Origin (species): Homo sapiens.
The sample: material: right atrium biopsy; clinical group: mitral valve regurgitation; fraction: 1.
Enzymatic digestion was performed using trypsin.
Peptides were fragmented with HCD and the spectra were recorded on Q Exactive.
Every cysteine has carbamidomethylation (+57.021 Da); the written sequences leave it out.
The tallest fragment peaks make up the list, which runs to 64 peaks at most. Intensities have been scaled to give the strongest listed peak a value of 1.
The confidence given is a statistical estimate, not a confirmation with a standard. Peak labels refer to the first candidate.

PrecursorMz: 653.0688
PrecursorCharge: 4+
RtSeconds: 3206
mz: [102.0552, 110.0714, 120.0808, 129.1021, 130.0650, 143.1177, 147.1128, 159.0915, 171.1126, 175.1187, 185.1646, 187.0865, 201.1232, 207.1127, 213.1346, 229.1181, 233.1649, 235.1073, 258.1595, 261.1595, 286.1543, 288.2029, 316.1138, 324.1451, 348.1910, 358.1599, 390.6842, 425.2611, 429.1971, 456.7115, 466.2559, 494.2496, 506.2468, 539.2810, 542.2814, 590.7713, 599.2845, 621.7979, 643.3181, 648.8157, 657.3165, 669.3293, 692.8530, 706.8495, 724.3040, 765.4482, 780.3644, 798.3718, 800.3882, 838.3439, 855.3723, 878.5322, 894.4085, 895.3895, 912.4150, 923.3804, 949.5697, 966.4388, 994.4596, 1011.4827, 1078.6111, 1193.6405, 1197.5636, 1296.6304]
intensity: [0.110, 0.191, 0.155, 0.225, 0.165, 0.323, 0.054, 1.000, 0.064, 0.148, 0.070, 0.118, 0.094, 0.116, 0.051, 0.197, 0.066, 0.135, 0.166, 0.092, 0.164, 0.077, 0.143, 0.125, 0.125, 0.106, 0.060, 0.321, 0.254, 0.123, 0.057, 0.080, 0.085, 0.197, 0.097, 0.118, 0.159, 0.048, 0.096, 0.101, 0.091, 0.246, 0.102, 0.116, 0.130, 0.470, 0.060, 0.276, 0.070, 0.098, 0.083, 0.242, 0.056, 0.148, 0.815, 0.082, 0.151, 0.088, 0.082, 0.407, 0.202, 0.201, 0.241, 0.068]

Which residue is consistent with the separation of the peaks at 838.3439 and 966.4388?
For a gap of 128.0949, the match is lysine (K), with residue mass 128.0950.

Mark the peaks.
175.1187 = y1 +R | 288.2029 = y2 +L | 425.2611 = y3 +H | 213.1346 = y3(2+) | 669.3293 = y5 +ED | 798.3718 = y6 +E | 912.4150 = y7 +N | 456.7115 = y7(2+) | 1011.4827 = y8 +V | 506.2468 = y8(2+) | 1197.5636 = y9 +W | 599.2845 = y9(2+) | 1296.6304 = y10 +V | 648.8157 = y10(2+) | 171.1126 = b2 +GI | 494.2496 = b4 +WH | 724.3040 = b6 +N[+0.9840]D | 838.3439 = b7 +N | 966.4388 = b8 +K | 657.3165 = b11(2+) +SFL | 706.8495 = b12(2+) +V | 780.3644 = y6-18 | 390.6842 = y6-18(2+) | 894.4085 = y7-18 | 895.3895 = y7-17 | 994.4596 = y8-17 | 590.7713 = y9-17(2+) | 143.1177 = a2 | 466.2559 = a4 | 207.1127 = internal SF-28 | 233.1649 = internal FL-28 | 235.1073 = internal SF | 258.1595 = internal VW-28 | 261.1595 = internal FL | 286.1543 = internal VW | 324.1451 = internal WH | 348.1910 = internal SFL | 102.0552 = E immonium | 110.0714 = H immonium | 120.0808 = F immonium | 159.0915 = W immonium

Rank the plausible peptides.
GIWHN[+0.9840]DNKSFLVWVNEEDHLR - 90%; else GIWHNDN[+0.9840]KSFLVWVNEEDHLR - 5%
The site of the modification is ambiguous.

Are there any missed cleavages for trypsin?
Cleavage did not occur after K8; the total is 1.

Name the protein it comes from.
Creatine kinase M-type (CKM, P06732), residues 216 to 236.

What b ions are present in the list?
b2, b4, b6, b7, b8, b11 and b12.